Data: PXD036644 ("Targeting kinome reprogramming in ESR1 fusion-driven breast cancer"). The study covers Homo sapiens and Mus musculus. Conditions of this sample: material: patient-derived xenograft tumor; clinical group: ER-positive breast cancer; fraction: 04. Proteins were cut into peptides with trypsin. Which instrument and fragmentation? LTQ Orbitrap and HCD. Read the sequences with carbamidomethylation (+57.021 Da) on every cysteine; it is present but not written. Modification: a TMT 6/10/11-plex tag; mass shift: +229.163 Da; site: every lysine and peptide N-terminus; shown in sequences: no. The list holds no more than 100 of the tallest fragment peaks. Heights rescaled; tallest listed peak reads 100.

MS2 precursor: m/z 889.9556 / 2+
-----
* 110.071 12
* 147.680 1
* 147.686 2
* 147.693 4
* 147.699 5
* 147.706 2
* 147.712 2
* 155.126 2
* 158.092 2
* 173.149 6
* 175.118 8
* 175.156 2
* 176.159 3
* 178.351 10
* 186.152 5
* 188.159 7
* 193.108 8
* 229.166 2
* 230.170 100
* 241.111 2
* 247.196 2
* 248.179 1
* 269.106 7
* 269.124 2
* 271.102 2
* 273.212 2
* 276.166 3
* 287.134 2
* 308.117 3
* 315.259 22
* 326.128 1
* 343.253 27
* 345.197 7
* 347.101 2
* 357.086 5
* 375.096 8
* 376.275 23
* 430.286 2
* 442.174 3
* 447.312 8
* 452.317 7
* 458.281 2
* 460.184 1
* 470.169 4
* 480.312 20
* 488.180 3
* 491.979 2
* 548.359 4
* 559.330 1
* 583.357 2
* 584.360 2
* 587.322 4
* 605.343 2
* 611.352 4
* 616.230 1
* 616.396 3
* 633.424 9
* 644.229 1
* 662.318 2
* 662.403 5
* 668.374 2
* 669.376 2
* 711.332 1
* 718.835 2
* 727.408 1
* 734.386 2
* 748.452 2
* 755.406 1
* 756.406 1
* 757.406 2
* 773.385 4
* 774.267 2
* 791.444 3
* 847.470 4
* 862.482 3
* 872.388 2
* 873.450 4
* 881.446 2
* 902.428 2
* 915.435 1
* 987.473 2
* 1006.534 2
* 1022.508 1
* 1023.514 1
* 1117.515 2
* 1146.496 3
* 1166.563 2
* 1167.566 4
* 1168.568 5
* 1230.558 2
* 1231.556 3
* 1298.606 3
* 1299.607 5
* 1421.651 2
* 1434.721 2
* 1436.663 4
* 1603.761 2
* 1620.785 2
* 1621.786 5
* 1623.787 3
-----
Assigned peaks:
376.275: y1 +K
633.424: y3 +TR
748.452: y4 +D
1006.534: y6 +EE
1434.721: y10
345.197: b1 +D
458.281: b2 +L
587.322: b3 +E
773.385: b5 +AD
902.428: b6 +E
1146.496: b8 +ED
616.396: y3-NH3
430.286: a2
559.330: a3
881.446: prec-NH3^2
230.170: whole tag
Top hit: DLEADEEDTRK
Est. probability: 90%
Could also be: none
Mods: only the fixed ones
Monoisotopic mass: 1777.9100 Da
Mass error: -7.5 ppm
Backbone bonds with an ion: 8 of 10
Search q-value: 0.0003
Source protein: Eukaryotic translation initiation factor 2 subunit 2 (EIF2S2, P20042)
Residues: 53-63
Organism: Homo sapiens
Residues the ladder does not order: A4-D5, T9-R10
Looks chimeric with: IHMGSCAENTAK (2+), giving y2 447.312, b2 480.312, y3 548.359, b3 611.352, y4 662.403, b4 668.374, b5 755.406, y5 791.444, y6 862.482, b6 915.435, y7 1022.508, y9 1166.563